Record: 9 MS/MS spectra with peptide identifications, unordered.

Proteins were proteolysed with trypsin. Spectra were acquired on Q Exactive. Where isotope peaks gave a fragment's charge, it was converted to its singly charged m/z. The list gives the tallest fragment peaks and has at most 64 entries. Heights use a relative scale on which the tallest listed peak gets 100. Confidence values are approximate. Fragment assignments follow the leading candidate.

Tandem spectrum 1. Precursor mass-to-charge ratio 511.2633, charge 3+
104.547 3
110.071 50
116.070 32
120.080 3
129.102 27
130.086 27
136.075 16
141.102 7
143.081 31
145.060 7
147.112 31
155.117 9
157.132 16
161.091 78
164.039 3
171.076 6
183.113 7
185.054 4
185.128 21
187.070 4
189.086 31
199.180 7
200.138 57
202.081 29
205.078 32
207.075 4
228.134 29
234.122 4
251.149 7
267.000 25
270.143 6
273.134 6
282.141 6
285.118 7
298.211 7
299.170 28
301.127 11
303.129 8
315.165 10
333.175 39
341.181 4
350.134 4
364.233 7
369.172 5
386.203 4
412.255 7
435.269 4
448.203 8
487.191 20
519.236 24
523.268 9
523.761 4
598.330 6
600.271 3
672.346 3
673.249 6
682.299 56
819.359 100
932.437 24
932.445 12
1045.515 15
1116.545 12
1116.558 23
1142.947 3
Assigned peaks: 147.112 -> y1 +K, 333.175 -> y3 +GE, 448.203 -> y4 +D, 519.236 -> y5 +A, 682.299 -> y6 +Y, 819.359 -> y7 +H, 932.445 -> y8 +I, 1045.515 -> y9 +L, 523.268 -> y9^2+, 1116.558 -> y10 +A, 672.346 -> y12^2+ +NI, 189.086 -> b2 +TS, 303.129 -> b3 +N, 129.102 -> y1-H2O, 130.086 -> y1-NH3, 315.165 -> y3-H2O, 171.076 -> b2-H2O, 285.118 -> b3-H2O, 161.091 -> a2, 157.132 -> int(IA-CO), 185.128 -> int(IA), 187.070 -> int(AD), 200.138 -> int(NI-CO), 202.081 -> int(SN), 228.134 -> int(NI), 251.149 -> int(IH), 273.134 -> int(HY-CO), 298.211 -> int(IAL), 299.170 -> int(NIA), 301.127 -> int(HY), 350.134 -> int(YAD), 364.233 -> int(LIH), 386.203 -> int(SNIA), 412.255 -> int(NIAL), 435.269 -> int(ALIH), 487.191 -> int(HYAD), 110.071 -> immonium H, 136.075 -> immonium Y
Assignment: TSNIALIHYADGEK
Estimated confidence: 99%
PTMs: none | Elemental formula: C67H106N18O23 | Residues the ladder does not order: T1-S2, G12-E13

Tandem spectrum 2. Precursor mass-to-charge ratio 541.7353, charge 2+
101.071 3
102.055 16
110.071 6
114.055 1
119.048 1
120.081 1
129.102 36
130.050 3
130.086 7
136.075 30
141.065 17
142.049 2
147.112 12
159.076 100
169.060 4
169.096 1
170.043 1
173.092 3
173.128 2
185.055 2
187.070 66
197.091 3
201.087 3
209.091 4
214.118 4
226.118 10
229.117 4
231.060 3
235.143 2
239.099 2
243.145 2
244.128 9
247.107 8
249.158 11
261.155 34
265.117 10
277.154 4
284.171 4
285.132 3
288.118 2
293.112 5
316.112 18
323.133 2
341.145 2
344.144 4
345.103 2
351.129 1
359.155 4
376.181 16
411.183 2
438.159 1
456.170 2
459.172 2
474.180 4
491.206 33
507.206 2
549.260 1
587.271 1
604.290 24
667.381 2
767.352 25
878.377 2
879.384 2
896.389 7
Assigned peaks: 147.112 -> y1 +K, 261.155 -> y2 +N, 376.181 -> y3 +D, 491.206 -> y4 +D, 604.290 -> y5 +I, 767.352 -> y6 +Y, 896.389 -> y7 +E, 187.070 -> b2 +DA, 316.112 -> b3 +E, 129.102 -> y1-H2O, 130.086 -> y1-NH3, 243.145 -> y2-H2O, 244.128 -> y2-NH3, 359.155 -> y3-NH3, 474.180 -> y4-NH3, 878.377 -> y7-H2O, 169.060 -> b2-H2O, 159.076 -> a2, 288.118 -> a3, 173.092 -> int(AE-CO), 201.087 -> int(AE), 229.117 -> int(ID), 231.060 -> int(DD), 249.158 -> int(YI-CO), 265.117 -> int(EY-CO), 277.154 -> int(YI), 293.112 -> int(EY), 344.144 -> int(IDD), 345.103 -> int(DDN), 507.206 -> int(YIDD), 102.055 -> immonium E, 136.075 -> immonium Y
Assignment: DAEYIDDNK
Estimated confidence: 99%
PTMs: none | Elemental formula: C45H67N11O20 | Residues the ladder does not order: D1-A2

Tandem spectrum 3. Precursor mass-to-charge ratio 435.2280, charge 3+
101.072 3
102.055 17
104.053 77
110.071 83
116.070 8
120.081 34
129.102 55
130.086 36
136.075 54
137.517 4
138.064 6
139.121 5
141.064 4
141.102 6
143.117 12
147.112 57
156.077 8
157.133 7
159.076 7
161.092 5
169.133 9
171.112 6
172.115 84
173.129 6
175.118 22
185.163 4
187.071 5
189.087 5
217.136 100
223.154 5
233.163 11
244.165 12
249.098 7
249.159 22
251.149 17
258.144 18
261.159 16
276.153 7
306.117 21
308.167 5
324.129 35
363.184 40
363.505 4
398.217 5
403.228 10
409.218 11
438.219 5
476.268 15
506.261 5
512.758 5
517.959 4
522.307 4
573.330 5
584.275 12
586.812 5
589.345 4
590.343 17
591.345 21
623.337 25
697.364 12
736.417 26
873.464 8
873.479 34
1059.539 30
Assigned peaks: 147.112 -> y1 +K, 276.153 -> y2 +E, 363.184 -> y3 +S, 476.268 -> y4 +I, 623.337 -> y5 +F, 736.417 -> y6 +L, 873.479 -> y7 +H, 1059.539 -> y9 +GE, 586.812 -> y10^2+ +I, 129.102 -> y1-H2O, 130.086 -> y1-NH3, 258.144 -> y2-H2O, 217.136 -> a2, 143.117 -> int(IG-CO), 159.076 -> int(GE-CO), 171.112 -> int(IG), 187.071 -> int(GE), 223.154 -> int(HL-CO), 233.163 -> int(LF-CO), 251.149 -> int(HL), 261.159 -> int(LF), 306.117 -> int(GEH-H2O), 324.129 -> int(GEH), 398.217 -> int(HLF), 102.055 -> immonium E, 104.053 -> immonium M, 110.071 -> immonium H, 120.081 -> immonium F
Assignment: MIGEHLFISEK
Estimated confidence: 99%
PTMs: none | Elemental formula: C59H94N14O17S | Residues the ladder does not order: G3-E4

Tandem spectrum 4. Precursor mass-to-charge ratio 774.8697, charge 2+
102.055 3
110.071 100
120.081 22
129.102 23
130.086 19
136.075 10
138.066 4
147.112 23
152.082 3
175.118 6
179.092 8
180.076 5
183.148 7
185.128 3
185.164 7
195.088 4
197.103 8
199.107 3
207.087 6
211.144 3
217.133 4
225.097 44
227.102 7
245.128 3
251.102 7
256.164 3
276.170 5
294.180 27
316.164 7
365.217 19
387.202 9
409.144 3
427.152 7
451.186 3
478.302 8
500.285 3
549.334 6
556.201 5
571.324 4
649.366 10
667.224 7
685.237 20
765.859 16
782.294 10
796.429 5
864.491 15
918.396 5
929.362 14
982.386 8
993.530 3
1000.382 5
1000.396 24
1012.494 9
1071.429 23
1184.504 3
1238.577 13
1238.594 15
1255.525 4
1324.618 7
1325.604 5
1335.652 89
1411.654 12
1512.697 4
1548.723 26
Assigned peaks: 147.112 -> y1 +K, 294.180 -> y2 +F, 365.217 -> y3 +A, 478.302 -> y4 +L, 549.334 -> y5 +A, 864.491 -> y8 +PFA, 993.530 -> y9 +E, 1324.618 -> y12 +SDE, 1411.654 -> y13 +S, 225.097 -> b2 +HS, 427.152 -> b4 +SD, 556.201 -> b5 +E, 685.237 -> b6 +E, 782.294 -> b7 +P, 929.362 -> b8 +F, 1000.396 -> b9 +A, 1071.429 -> b10 +A, 1184.504 -> b11 +L, 129.102 -> y1-H2O, 130.086 -> y1-NH3, 276.170 -> y2-H2O, 207.087 -> b2-H2O, 409.144 -> b4-H2O, 667.224 -> b6-H2O, 982.386 -> b9-H2O, 197.103 -> a2, 765.859 -> parent-H2O^2+, 1548.723 -> parent, 185.128 -> int(AL), 199.107 -> int(EP-CO), 217.133 -> int(PF-CO), 227.102 -> int(EP), 245.128 -> int(PF), 256.164 -> int(AAL), 316.164 -> int(PFA), 387.202 -> int(PFAA), 500.285 -> int(PFAAL), 571.324 -> int(PFAALA), 102.055 -> immonium E, 110.071 -> immonium H, 120.081 -> immonium F
Assignment: HSSDEEPFAALAFK
Estimated confidence: 99%
PTMs: none | Elemental formula: C70H101N17O23 | Residues the ladder does not order: S3-D4

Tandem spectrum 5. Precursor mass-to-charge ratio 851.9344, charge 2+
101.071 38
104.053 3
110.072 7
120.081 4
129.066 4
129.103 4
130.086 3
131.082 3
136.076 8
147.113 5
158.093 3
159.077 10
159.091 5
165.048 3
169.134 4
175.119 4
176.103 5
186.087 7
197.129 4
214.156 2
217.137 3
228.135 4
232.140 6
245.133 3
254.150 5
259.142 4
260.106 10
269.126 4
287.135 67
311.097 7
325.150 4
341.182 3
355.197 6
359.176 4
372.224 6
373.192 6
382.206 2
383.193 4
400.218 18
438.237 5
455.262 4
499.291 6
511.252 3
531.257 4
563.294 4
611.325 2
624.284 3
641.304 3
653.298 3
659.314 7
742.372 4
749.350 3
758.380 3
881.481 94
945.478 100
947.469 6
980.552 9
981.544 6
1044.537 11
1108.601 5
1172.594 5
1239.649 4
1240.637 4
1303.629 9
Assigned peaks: 175.119 -> y1 +R, 232.140 -> y2 +G, 563.294 -> y5 +AM[Oxidation]L, 749.350 -> y7 +GE, 945.478 -> y9 +PV, 1044.537 -> y10 +V, 1172.594 -> y11 +Q, 1303.629 -> y12 +M, 159.077 -> b2 +TG, 287.135 -> b3 +Q, 400.218 -> b4 +I, 531.257 -> b5 +M, 659.314 -> b6 +Q, 758.380 -> b7 +V, 158.093 -> y1-NH3, 881.481 -> y9-CH4SO, 980.552 -> y10-CH4SO, 1108.601 -> y11-CH4SO, 1239.649 -> y12-CH4SO, 269.126 -> b3-H2O, 382.206 -> b4-H2O, 383.193 -> b4-NH3, 641.304 -> b6-H2O, 131.082 -> a2, 259.142 -> a3, 372.224 -> a4, 169.134 -> int(VP-CO), 186.087 -> int(GQ), 197.129 -> int(VP), 217.137 -> int(IM-CO), 228.135 -> int(QV), 245.133 -> int(IM), 254.150 -> int(PVG), 260.106 -> int(MQ), 359.176 -> int(MQV), 101.071 -> immonium Q, 104.053 -> immonium M
Assignment: TGQIMQVPVGEAM[Oxidation]LGR
Estimated confidence: 99%
PTMs: oxidation on M13 | Elemental formula: C71H123N21O23S2 | Residues the ladder does not order: T1-G2, P8-V9, G10-E11, A12-L14

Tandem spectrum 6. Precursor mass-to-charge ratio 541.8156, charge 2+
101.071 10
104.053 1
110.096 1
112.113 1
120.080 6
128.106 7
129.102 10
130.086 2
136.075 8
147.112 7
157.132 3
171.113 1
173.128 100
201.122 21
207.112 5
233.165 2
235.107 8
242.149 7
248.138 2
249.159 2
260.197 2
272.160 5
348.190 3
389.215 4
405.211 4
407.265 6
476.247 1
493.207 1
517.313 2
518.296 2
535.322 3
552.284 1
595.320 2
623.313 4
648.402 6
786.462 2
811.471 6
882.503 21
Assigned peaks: 147.112 -> y1 +K, 260.197 -> y2 +L, 407.265 -> y3 +F, 535.322 -> y4 +Q, 648.402 -> y5 +L, 811.471 -> y6 +Y, 882.503 -> y7 +A, 201.122 -> b2 +TV, 272.160 -> b3 +A, 129.102 -> y1-H2O, 130.086 -> y1-NH3, 517.313 -> y4-H2O, 518.296 -> y4-NH3, 173.128 -> a2, 171.113 -> int(VA), 207.112 -> int(AY-CO), 235.107 -> int(AY), 242.149 -> int(LQ), 348.190 -> int(AYL), 389.215 -> int(LQF), 405.211 -> int(YLQ), 476.247 -> int(AYLQ), 101.071 -> immonium Q, 120.080 -> immonium F, 136.075 -> immonium Y
Assignment: TVAYLQFLK
Estimated confidence: 99%
PTMs: none | Elemental formula: C53H83N11O13 | Residues the ladder does not order: T1-V2

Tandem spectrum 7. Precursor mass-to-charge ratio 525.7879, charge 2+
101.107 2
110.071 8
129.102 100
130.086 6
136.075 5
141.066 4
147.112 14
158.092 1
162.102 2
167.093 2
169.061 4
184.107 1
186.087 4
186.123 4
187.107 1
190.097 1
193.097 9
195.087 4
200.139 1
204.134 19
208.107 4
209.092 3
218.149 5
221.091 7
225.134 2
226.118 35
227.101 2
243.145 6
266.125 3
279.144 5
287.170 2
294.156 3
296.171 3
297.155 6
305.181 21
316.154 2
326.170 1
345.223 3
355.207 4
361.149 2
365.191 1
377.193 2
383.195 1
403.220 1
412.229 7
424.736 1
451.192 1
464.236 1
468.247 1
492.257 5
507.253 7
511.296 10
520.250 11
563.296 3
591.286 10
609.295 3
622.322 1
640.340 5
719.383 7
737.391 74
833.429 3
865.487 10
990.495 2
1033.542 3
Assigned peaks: 147.112 -> y1 +K, 218.149 -> y2 +A, 355.207 -> y3 +H, 412.229 -> y4 +G, 511.296 -> y5 +V, 640.340 -> y6 +E, 737.391 -> y7 +P, 865.487 -> y8 +K, 186.087 -> b2 +AN, 833.429 -> b8, 129.102 -> y1-H2O, 130.086 -> y1-NH3, 200.139 -> y2-H2O, 719.383 -> y7-H2O, 424.736 -> y8-NH3^2+, 169.061 -> b2-NH3, 296.171 -> b3-H2O, 297.155 -> b3-NH3, 622.322 -> b6-NH3, 158.092 -> a2, 266.125 -> int(GHA), 294.156 -> int(VGH), 326.170 -> int(PEV), 365.191 -> int(VGHA), 520.250 -> int(PEVGH), 591.286 -> int(PEVGHA), 101.107 -> immonium K, 110.071 -> immonium H
Assignment: ANKPEVGHAK
Estimated confidence: 99%
PTMs: none | Elemental formula: C45H75N15O14 | Residues the ladder does not order: A1-N2

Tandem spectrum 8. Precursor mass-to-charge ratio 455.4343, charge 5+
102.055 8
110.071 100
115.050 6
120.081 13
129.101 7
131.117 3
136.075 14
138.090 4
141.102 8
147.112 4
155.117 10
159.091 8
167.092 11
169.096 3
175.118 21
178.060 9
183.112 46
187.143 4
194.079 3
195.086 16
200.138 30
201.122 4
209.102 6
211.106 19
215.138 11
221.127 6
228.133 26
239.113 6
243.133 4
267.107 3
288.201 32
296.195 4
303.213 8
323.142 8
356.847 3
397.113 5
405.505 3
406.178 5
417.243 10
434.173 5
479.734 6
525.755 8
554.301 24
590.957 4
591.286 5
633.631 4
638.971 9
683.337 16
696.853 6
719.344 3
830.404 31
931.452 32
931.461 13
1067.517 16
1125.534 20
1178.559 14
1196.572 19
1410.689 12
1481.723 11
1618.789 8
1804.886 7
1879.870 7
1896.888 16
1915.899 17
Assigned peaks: 175.118 -> y1 +R, 288.201 -> y2 +L, 417.243 -> y3 +E, 554.301 -> y4 +H, 683.337 -> y5 +E, 830.404 -> y6 +F, 931.461 -> y7 +T, 356.847 -> y8^3+ +H, 1125.534 -> y9 +G, 1196.572 -> y10 +A, 1410.689 -> y12 +TL, 1481.723 -> y13 +A, 1618.789 -> y14 +H, 228.133 -> b2 +LN, 525.755 -> y8-H2O^2+, 1178.559 -> y10-H2O, 696.853 -> y12-H2O^2+, 1915.899 -> y17-NH3, 211.106 -> b2-NH3, 200.138 -> a2, 167.092 -> int(GH-CO), 187.143 -> int(TL-CO), 195.086 -> int(GH), 209.102 -> int(HA), 215.138 -> int(TL), 239.113 -> int(HT), 243.133 -> int(LE), 267.107 -> int(EH), 323.142 -> int(ANH), 102.055 -> immonium E, 110.071 -> immonium H, 120.081 -> immonium F
Assignment: LNLEANHATLAGHTFEHELR
Estimated confidence: 99%
PTMs: none | Elemental formula: C99H153N31O31 | Residues the ladder does not order: L1-N2, L3-N6, T9-L10

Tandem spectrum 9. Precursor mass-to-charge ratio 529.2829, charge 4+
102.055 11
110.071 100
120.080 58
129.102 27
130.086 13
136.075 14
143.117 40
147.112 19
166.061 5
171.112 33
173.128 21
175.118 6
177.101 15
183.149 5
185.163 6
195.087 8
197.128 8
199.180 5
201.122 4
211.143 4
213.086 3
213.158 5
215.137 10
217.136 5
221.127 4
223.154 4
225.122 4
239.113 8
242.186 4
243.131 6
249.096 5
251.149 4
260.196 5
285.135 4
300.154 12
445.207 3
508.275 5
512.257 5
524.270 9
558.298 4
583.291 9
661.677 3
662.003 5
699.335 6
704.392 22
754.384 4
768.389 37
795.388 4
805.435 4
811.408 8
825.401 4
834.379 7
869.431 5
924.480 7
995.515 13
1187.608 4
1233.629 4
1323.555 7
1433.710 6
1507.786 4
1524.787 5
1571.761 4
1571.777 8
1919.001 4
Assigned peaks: 147.112 -> y1 +K, 260.196 -> y2 +L, 508.275 -> y4 +TM[Oxidation], 768.389 -> y6 +PY, 869.431 -> y7 +T, 171.112 -> b2 +IG, 924.480 -> b9, 129.102 -> y1-H2O, 130.086 -> y1-NH3, 242.186 -> y2-H2O, 704.392 -> y6-CH4SO, 805.435 -> y7-CH4SO, 1433.710 -> y13-H2O, 1524.787 -> y14-CH4SO, 1571.761 -> y14-NH3, 143.117 -> a2, 195.087 -> int(HG), 215.137 -> int(IE-CO), 223.154 -> int(LH-CO), 225.122 -> int(IE-H2O), 239.113 -> int(HT), 243.131 -> int(IE), 251.149 -> int(LH), 300.154 -> int(GIE), 102.055 -> immonium E, 110.071 -> immonium H, 120.080 -> immonium F, 136.075 -> immonium Y
Assignment: IGIELHGGFLAHTPYTM[Oxidation]LK
Estimated confidence: 90%
PTMs: oxidation on M17 | Elemental formula: C98H152N24O26S | Residues the ladder does not order: I1-G2, I3-F9, L10-H12, P14-Y15, T16-M17